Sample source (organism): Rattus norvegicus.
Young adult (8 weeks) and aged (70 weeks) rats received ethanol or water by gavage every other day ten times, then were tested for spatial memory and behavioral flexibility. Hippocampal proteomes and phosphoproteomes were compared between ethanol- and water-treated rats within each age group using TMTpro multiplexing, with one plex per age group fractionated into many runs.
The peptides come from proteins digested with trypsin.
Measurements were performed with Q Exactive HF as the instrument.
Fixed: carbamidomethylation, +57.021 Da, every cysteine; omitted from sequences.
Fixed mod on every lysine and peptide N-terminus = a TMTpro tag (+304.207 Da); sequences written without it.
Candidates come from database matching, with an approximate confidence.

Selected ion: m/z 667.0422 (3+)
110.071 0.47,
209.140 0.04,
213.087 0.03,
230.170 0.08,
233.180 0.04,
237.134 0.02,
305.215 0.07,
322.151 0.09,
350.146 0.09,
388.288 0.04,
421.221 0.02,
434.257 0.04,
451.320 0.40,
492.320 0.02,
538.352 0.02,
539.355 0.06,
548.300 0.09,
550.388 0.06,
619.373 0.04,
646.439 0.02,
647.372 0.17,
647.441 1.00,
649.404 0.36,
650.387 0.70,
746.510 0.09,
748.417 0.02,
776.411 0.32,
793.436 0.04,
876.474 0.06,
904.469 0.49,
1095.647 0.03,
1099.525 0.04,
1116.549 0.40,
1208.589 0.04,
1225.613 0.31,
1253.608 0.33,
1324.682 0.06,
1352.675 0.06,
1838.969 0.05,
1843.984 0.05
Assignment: ENVEQPN(+0.98)HVPVK
Match confidence: 0.98
Other candidates: nothing close
Modified residues: deamidation on N7 | Molecular formula: C76[13C]14H145N19[15N]4O27 | Monoisotopic mass: 1998.1031 Da | Precursor mass error: +0.8 ppm | Share of listed intensity explained: 74% | Bonds covered: 10 of 11 | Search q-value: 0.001 | Protein match: Phosphoinositide phospholipase C (Plcl2, F1M324) | Taxon: Rattus norvegicus | Stretches of unproven order: P6-N7
Peaks accounted for: 451.320 (y1) | 550.388 (y2) | 647.441 (y3) | 746.510 (y4) | 1095.647 (y7) | 434.257 (b1) | 548.300 (b2) | 647.372 (b3) | 776.411 (b4) | 904.469 (b5) | 1116.549 (b7) | 1253.608 (b8) | 1352.675 (b9) | 1099.525 (b7-NH3) | 619.373 (a3) | 748.417 (a4) | 876.474 (a5) | 1225.613 (a8) | 1324.682 (a9) | 209.140 (internal HV-CO) | 213.087 (internal PN(+0.98)) | 237.134 (internal HV) | 350.146 (internal PN(+0.98)H) | 110.071 (imm(H)) | 305.215 (intact tag)